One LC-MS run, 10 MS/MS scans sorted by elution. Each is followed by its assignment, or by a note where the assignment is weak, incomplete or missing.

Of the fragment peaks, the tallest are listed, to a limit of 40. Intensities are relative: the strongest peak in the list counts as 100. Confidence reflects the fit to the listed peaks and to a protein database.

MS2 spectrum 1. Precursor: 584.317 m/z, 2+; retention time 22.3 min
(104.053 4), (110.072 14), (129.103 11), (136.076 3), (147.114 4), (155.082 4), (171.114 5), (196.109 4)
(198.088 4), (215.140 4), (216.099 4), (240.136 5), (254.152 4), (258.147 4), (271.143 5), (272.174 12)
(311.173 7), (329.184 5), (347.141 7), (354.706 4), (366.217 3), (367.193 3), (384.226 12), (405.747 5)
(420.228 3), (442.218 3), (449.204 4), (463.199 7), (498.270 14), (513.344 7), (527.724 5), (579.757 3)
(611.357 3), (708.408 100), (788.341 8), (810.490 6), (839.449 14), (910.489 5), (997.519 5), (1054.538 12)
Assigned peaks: y2 +PR 272.17, y4 +PE 498.27, y5 +L 611.36, y6 +P 708.41, y6 2+ 354.71, y7 +M 839.45, y7 2+ 420.23, y8 +A 910.49, y9 +S 997.52, y10 +G 1054.54, b2 +IG 171.11, b3 +S 258.15, b4 +A 329.18, b3-H2O 240.14, b4-H2O 311.17, b5-H2O 442.22, internal GSA-H2O 198.09, internal GSA 216.10, internal GSAM 347.14, immonium M 104.05
Suggested sequence: IGSAMPLPEPR [near certain, 99%]
PTMs: none
From protein: Cell shape-determining protein MreB (mreB, A0A4P6HJF6)
Location: 218-228

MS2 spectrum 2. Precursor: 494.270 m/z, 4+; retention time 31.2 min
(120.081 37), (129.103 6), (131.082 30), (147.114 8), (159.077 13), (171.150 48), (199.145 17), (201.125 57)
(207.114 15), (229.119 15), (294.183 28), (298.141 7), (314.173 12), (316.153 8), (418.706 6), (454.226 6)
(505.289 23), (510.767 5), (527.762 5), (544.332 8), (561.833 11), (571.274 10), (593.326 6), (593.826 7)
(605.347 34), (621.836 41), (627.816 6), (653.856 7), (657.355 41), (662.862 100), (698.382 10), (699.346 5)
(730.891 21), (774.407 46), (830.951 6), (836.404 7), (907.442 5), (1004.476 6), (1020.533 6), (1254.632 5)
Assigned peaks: y1 +K 147.11, y2 +F 294.18, y4 +HI 544.33, y10 2+ 593.33, y11 2+ +G 621.84, y12 2+ +A 657.36, y13 2+ +F 730.89, y14 2+ +S 774.41, y15 2+ +L 830.95, b2 +VV 199.15, b3 +D 314.17, y1-H2O 129.10, a2 171.15, internal LS 201.13, internal DL 229.12, internal DLS-H2O 298.14, internal DLS 316.15, immonium F 120.08, y10 2+ isotope 593.83
Suggested sequence: VVDLSFAGGLAREDHIFK [near certain, 99%]
PTMs: none
From protein: FMN-binding glutamate synthase family protein (C3Y92_08075, A0A4P6HPT4)
Location: 379-396

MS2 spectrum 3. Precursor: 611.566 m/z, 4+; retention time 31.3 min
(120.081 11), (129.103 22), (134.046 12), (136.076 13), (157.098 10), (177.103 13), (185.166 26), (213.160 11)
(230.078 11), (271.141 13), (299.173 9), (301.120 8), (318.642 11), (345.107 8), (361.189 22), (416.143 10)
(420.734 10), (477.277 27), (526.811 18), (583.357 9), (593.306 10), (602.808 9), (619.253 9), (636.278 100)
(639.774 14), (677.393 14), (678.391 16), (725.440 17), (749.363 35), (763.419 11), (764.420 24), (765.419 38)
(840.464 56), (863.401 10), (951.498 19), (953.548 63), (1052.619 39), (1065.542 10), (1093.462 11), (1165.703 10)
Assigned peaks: y6 725.44, y7 +D 840.46, y7 2+ 420.73, y8 +I 953.55, y8 2+ 477.28, y9 +V 1052.62, y9 2+ 526.81, y10 +L 1165.70, y10 2+ 583.36, b5 636.28, b5 2+ 318.64, b6 +I 749.36, b7 +N 863.40, b9 +DD 1093.46, b11 2+ +NA 639.77, y1-H2O 129.10, b5-NH3 619.25, internal LV-CO 185.17, internal LV 213.16, internal ND 230.08, internal NAL 299.17, internal NDD 345.11, internal DDNA 416.14, immonium Y 136.08
Suggested sequence: SNRYDINDDNALVIDINHLTK [very likely, 90%]
PTMs: none
From protein: Macrolide ABC transporter ATP-binding protein (C3Y92_01710, A0A4P6HI40)
Location: 2-22

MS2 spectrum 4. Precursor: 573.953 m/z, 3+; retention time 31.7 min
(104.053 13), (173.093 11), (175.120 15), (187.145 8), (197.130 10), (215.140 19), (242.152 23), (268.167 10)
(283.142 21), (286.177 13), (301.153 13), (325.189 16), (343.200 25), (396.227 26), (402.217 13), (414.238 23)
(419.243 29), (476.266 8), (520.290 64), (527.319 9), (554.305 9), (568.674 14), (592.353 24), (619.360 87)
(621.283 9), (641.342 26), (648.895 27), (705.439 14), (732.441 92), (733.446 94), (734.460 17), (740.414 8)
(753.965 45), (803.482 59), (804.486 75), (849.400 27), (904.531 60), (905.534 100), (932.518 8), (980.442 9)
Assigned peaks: y1 +R 175.12, y4 +HEI 554.31, y5 +S 641.34, y6 +V 740.41, b5 621.28, b7 +ID 849.40, b8 +M 980.44, immonium M 104.05
Suggested sequence: MRADFIDMVSHEIR [very likely, 90%]
PTMs: none
From protein: histidine kinase (C3Y92_09420, A0A4P6I0Z9)
Location: 254-267
Apparently also in the isolation window: GAITALVTPFR, 2+, precursor 573.34. Ions: b3 242.15, b4 343.20, b5 414.24, y3 419.24, y4 520.29, b6 527.32, y5 619.36, y7 803.48, y8 904.53

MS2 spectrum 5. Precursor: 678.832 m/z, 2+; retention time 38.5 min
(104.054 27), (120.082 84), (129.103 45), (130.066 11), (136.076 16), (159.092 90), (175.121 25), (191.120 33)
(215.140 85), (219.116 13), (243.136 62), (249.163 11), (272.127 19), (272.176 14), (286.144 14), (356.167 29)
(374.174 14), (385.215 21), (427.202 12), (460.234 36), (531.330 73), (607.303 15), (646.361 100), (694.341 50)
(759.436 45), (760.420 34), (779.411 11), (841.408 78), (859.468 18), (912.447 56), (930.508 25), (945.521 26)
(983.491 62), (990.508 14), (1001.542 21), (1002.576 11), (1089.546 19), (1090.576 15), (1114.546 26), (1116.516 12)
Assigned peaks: y1 +R 175.12, y4 +PGM 460.23, y5 +F 607.30, y6 +S 694.34, y7 +F 841.41, y8 +A 912.45, y9 +A 983.49, b2 +EL 243.14, b3 +M 374.17, b3-H2O 356.17, b4-H2O 427.20, a2 215.14, internal AF-CO 191.12, internal AF 219.12, immonium M 104.05, immonium F 120.08
Suggested sequence: ELMAAFSFPGMR [near certain, 99%]
PTMs: none
From protein: 4-alpha-glucanotransferase (malQ, A0A4P6HLQ4)
Location: 355-366

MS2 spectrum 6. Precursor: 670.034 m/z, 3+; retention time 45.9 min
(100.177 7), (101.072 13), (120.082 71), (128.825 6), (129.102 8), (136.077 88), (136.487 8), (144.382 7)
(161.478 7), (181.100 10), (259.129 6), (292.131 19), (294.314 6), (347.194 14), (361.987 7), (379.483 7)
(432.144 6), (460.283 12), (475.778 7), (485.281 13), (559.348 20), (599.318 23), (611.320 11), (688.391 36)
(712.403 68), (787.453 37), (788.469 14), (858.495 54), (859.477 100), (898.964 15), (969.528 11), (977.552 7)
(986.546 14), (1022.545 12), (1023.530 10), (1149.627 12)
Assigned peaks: y3 +AEK 347.19, y4 +L 460.28, y5 +V 559.35, y6 +E 688.39, y7 +V 787.45, y8 +A 858.50, y9 +Q 986.55, y10 +Y 1149.63, b5 485.28, b6 +N 599.32, b7 +L 712.40, b8 +F 859.48, b9 +Y 1022.55, b11 2+ +QA 611.32, y1-H2O 129.10, y2-NH3 259.13, y9-NH3 969.53, internal YQ 292.13, immonium Q 101.07, immonium F 120.08, immonium Y 136.08
Suggested sequence: KGVAENLFYQAVEVLAEK [near certain, 99%]
PTMs: none
From protein: Small ribosomal subunit protein uS7 (rpsG, A0A4P6HMJ3)
Location: 36-53

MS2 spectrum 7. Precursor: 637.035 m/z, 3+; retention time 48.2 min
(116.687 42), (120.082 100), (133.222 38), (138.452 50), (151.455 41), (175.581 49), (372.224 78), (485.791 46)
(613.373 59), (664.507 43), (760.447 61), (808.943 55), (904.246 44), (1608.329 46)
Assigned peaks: y3 +PQK 372.22, y6 +AGL 613.37, y7 +F 760.45, y9 2+ +PL 485.79, immonium F 120.08
Suggested sequence: ADLQLLADVPLFAGLPQK [toss-up, 60%]

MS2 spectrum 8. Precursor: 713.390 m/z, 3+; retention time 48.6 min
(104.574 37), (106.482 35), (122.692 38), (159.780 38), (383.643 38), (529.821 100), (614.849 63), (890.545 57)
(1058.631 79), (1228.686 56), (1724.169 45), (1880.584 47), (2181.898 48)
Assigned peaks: y8 890.55, y10 +PA 1058.63, y10 2+ 529.82
Suggested sequence: DAPPAELGLSEPAVEAIFALK [toss-up, 60%]

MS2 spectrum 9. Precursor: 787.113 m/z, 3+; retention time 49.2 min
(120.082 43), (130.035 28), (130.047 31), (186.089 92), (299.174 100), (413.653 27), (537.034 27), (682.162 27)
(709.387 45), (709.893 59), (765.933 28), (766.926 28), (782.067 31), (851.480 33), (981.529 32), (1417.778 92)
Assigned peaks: y12 1417.78, y12 2+ 709.39, y13 2+ +L 765.93, y17 2+ 981.53, b2 +AN 186.09, b3 +L 299.17, immonium F 120.08, y12 2+ isotope 709.89
Suggested sequence: ANLVNFGILPLLLVDKADYDR [very likely, 90%]
PTMs: none
From protein: Aconitate hydratase A (C3Y92_03145, A0A4P6HY93)
Location: 562-582

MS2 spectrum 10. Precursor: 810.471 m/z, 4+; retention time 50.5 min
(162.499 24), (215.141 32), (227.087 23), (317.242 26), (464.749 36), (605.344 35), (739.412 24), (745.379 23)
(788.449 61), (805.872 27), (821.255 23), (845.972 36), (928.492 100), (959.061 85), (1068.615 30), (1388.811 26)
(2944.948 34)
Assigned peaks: y9 928.49, y9 2+ 464.75, y12 2+ +PLA 605.34, b14 2+ 788.45, b17 2+ +ILD 959.06
Suggested sequence: ILPHALFKLEEANVILDLPLAPWEAALGGK [toss-up, 60%]

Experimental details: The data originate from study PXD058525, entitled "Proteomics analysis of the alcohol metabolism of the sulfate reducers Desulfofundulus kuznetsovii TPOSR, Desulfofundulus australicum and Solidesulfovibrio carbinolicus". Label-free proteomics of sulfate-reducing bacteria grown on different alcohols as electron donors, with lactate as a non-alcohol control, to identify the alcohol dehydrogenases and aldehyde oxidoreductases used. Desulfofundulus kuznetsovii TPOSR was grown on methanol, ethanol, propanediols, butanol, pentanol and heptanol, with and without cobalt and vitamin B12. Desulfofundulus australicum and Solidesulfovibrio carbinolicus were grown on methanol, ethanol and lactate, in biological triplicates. The enzyme used for digestion was trypsin. Note that the data were acquired on Orbitrap Exploris 480 with HCD fragmentation.